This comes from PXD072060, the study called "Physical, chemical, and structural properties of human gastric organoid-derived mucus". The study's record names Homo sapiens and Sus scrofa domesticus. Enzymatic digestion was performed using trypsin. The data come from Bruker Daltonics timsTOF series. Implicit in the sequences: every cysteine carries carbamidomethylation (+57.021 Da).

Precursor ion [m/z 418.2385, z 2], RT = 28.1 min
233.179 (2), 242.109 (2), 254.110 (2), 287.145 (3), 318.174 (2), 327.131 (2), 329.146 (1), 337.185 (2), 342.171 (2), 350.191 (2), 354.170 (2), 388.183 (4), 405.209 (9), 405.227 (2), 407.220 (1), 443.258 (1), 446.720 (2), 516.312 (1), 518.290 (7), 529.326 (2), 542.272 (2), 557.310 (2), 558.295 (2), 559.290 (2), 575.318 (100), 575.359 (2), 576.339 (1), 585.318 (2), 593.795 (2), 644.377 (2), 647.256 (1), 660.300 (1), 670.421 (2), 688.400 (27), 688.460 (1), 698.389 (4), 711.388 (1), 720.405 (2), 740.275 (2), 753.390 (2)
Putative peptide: FLGLTER
Probability: 0.85
Mods: none
Chemical formula: C38H62N10O11
Calculated monoisotopic mass: 834.4600 Da
Matched intensity: 71%
Bond coverage: 4 of 6
Explained peaks: 388.183 -> y3-NH3; 405.209 -> y3; 518.290 -> y4; 557.310 -> y5-H2O; 558.295 -> y5-NH3; 575.318 -> y5; 688.400 -> y6